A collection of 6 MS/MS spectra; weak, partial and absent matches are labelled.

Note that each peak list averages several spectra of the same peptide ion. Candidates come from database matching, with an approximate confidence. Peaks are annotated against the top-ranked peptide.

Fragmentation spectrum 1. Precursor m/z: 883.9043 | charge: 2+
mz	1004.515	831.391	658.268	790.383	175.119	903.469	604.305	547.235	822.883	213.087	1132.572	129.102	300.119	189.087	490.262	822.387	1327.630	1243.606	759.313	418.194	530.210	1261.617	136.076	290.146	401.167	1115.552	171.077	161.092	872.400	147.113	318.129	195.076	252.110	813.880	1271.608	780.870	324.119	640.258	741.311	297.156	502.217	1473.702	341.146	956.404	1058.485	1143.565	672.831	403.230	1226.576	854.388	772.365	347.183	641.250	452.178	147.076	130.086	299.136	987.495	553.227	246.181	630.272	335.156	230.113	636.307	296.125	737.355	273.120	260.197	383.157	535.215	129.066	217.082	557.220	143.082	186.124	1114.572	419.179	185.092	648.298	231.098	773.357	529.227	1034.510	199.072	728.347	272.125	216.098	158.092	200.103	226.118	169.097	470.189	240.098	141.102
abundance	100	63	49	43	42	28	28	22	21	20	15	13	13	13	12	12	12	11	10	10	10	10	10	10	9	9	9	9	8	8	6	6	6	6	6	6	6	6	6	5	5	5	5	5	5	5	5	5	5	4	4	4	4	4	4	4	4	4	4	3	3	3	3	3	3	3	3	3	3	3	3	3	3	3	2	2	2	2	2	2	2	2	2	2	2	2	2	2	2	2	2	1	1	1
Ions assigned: 158.092 y1-NH3+, 161.092 a2+, 171.077 b2-H2O+, 175.119 y1+, 189.087 b2+, 199.072 int SE-H2O, 217.082 int SE, 230.113 int QT, 273.120 y2-NH3+, 290.146 y2+, 300.119 b3-H2O+, 318.129 b3+, 403.230 y3+, 490.262 y4+, 604.305 y5+, 773.357 y6-NH3+, 790.383 y6+, 903.469 y7+, 987.495 y8-NH3+, 1004.515 y8+, 1114.572 y9-H2O+, 1115.552 y9-NH3+, 1132.572 y9+, 1243.606 y10-H2O+, 1261.617 y10+
Proposed sequence: TSEM[+57.0215]EQTLWNSIDR
ID confidence: almost certain, 99%
Alternative assignments: none close

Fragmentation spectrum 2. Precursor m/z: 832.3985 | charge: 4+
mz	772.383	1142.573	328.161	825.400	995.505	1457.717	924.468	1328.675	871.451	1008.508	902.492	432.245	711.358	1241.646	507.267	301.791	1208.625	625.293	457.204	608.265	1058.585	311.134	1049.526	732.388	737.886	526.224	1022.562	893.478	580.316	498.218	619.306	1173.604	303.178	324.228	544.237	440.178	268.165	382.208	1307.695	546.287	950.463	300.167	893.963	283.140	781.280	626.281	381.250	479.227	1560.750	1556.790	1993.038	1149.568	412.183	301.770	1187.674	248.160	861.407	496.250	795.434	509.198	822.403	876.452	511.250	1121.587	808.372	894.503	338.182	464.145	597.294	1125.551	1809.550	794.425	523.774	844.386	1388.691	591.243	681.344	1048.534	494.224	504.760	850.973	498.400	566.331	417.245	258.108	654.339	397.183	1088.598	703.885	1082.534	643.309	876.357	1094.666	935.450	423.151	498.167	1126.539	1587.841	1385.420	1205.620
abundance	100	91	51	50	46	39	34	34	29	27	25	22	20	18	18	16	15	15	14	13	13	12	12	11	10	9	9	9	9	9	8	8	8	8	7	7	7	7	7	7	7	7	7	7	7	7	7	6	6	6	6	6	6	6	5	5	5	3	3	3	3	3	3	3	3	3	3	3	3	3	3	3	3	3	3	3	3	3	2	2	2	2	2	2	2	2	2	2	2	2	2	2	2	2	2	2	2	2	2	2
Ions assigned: 248.160 y2+, 338.182 int SLH, 432.245 y4+, 464.145 int NM[+15.9949]SD, 496.250 y9-NH3++, 504.760 y9++, 546.287 y5+, 626.281 int PENPST, 703.885 y13++, 772.383 y7+, 871.451 y8+, 935.450 y17++, 1008.508 y9+, 1048.534 y19++, 1121.587 y10+, 1149.568 y21++, 1208.625 y11+, 1307.695 y12+
Proposed sequence: GNATQVQH[+79.9663]LSDLLNM[+15.9949]SDVVSLHVPENPSTK
ID confidence: highly likely, 90%
Alternative assignments: none close

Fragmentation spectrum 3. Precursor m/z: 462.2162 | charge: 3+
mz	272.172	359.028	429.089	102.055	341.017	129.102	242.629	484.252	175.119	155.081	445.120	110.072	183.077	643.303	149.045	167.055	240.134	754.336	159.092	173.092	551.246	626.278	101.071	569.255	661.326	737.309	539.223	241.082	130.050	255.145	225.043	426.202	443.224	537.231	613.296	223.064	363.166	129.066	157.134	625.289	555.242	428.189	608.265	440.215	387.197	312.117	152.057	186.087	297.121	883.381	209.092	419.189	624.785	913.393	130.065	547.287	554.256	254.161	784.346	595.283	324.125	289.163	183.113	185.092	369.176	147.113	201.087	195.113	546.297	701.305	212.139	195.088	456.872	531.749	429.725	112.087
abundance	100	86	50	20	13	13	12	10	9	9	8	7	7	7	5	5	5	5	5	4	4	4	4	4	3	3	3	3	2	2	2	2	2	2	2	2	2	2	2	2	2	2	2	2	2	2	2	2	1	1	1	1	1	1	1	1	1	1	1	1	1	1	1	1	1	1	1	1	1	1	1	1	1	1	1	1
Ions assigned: 101.071 Imm-Q, 102.055 a1+, 112.087 Imm-R-NH3, 173.092 a2+, 175.119 y1+, 183.077 b2-H2O+, 201.087 b2+, 242.629 y4++, 254.161 y2-H2O+, 255.145 y2-NH3+, 272.172 y2+, 312.117 b3-H2O+, 387.197 y3+, 440.215 b4-H2O+, 443.224 int KEGQ, 484.252 y4+, 569.255 b5-H2O+, 595.283 y5-H2O+, 613.296 y5+, 626.278 b6-H2O+, 754.336 b7-H2O+, 883.381 b8-H2O+
Proposed sequence: Q[+0.9840]AEKEGQEPDPR
ID confidence: about even, 55%
Alternative assignments: QAEKEGQ[+0.9840]EPDPR, about even, 40%
The doubt is over which residue is modified.

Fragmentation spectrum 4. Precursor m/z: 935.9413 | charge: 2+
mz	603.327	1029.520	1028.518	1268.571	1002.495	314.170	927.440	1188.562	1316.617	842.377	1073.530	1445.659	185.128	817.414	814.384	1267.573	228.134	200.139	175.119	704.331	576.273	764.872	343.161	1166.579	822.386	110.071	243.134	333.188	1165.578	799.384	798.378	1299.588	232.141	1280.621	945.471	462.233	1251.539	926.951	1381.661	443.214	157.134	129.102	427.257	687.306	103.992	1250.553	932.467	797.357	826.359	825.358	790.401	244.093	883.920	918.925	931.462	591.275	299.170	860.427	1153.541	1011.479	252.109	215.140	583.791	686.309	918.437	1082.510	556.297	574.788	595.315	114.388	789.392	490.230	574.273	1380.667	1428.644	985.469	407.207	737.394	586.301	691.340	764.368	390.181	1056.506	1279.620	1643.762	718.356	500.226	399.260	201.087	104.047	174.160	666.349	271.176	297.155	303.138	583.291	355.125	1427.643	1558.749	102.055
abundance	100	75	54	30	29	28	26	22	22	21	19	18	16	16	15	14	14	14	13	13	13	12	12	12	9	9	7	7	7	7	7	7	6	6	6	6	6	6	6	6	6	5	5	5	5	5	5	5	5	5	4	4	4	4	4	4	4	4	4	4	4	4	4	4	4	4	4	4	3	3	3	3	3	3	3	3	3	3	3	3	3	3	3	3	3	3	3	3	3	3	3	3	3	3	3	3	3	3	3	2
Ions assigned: 110.071 Imm-H, 175.119 y1+, 200.139 a2+, 228.134 b2+, 343.161 b3+, 390.181 y3-NH3+, 407.207 y3+, 462.233 a4+, 490.230 b4+, 574.788 y11-NH3++, 583.291 y11++, 583.791 y11++ 13C, 586.301 y5-NH3+, 591.275 b5+, 603.327 y5+, 691.340 y13++, 718.356 y6+, 764.872 y14++, 789.392 y7+, 822.386 y15++, 825.358 b7-H2O+, 826.359 b7-H2O+ 13C, 860.427 y8+, 926.951 precursor-H2O++, 927.440 precursor-NH3++, 931.462 y9+, 1028.518 y10+, 1082.510 b10+, 1153.541 b11+, 1165.578 y11+, 1250.553 b12-H2O+, 1251.539 b12-NH3+, 1268.571 b12+, 1280.621 y12+, 1381.661 y13+, 1643.762 y15+
Proposed sequence: NIDFTN[+0.9840]HPAAADPVTMR
ID confidence: almost certain, 99%
Alternative assignments: none close

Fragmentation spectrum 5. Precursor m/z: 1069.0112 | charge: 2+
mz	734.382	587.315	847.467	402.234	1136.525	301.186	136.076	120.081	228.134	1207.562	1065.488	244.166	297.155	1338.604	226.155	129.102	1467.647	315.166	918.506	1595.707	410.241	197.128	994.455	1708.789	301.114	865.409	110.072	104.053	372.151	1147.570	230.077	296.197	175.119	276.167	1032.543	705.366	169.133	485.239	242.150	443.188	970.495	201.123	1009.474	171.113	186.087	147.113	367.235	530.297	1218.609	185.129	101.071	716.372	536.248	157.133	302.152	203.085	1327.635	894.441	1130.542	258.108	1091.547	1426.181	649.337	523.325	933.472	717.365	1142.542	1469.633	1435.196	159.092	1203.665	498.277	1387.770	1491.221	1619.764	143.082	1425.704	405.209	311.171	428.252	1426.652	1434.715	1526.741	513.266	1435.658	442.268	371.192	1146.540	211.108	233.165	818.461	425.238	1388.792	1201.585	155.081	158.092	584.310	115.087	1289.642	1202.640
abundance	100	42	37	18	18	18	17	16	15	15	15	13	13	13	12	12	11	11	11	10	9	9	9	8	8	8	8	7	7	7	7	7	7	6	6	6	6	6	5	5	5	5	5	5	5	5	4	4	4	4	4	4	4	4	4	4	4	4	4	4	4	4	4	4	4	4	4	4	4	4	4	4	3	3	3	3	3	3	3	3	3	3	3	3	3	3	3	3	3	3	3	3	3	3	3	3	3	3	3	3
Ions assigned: 101.071 Imm-Q, 104.053 Imm-M, 158.092 y1-NH3+, 175.119 y1+, 211.108 b2-NH3+, 228.134 b2+, 276.167 y2+, 297.155 b3-H2O+, 315.166 b3+, 405.209 y3+, 410.241 b4-H2O+, 428.252 b4+, 442.268 int QSIL, 523.325 b5-H2O+, 536.248 y4+, 649.337 y5+, 865.409 y7+, 994.455 y8+, 1065.488 y9+, 1136.525 y10+, 1207.562 y11+, 1338.604 y12+, 1467.647 y13+
Proposed sequence: VQSILQ[+0.9840]EMAAAESEIMETR
ID confidence: almost certain, 99%
Alternative assignments: none close

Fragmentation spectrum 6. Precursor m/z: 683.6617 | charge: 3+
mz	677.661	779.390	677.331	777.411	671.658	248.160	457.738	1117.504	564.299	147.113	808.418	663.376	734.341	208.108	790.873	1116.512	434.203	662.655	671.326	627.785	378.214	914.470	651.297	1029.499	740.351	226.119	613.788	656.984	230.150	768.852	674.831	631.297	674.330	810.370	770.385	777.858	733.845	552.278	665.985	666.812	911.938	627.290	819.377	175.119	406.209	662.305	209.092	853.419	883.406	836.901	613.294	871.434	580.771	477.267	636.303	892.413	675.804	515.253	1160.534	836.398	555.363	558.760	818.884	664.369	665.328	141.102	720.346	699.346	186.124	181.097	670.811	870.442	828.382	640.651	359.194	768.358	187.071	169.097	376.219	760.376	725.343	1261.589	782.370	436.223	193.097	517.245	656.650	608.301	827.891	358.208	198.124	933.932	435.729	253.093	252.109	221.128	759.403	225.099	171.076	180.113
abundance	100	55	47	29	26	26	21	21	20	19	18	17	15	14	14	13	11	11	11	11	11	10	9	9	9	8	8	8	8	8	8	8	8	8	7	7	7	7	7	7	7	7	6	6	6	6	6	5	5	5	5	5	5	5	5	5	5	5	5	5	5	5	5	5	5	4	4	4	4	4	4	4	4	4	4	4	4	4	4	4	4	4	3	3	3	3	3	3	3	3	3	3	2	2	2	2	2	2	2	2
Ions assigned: 147.113 y1+, 198.124 a2+, 208.108 b2-H2O+, 209.092 b2-NH3+, 225.099 int DH-CO, 226.119 b2+, 230.150 y2-H2O+, 248.160 y2+, 252.109 int HN, 253.093 int DH, 358.208 y3-H2O+, 376.219 y3+, 436.223 b8-H2O++, 457.738 y8++, 477.267 y4+, 515.253 y9++, 552.278 b5-H2O+, 564.299 y5+, 580.771 y10++, 627.785 b11-H2O++, 631.297 y11++, 663.376 y6+, 664.369 y6+ 13C, 666.812 y12++, 677.661 precursor-H2O+++, 699.346 b6-H2O+, 734.341 b13-H2O++, 740.351 y13++, 759.403 y7-H2O+, 760.376 y7-NH3+, 770.385 b7-H2O+, 777.411 y7+, 777.858 b14-H2O++, 790.873 y14++, 828.382 b15-H2O++, 871.434 b8-H2O+, 892.413 b16-H2O++, 914.470 y8+, 1029.499 y9+, 1117.504 b10-H2O+, 1160.534 y10+, 1261.589 y11+
Proposed sequence: QPGK[+58.0055]TFATMDHNVSTQTK
ID confidence: almost certain, 99%
Alternative assignments: none close

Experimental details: Organism of origin: Escherichia coli. The technique used to fragment the peptides was HCD.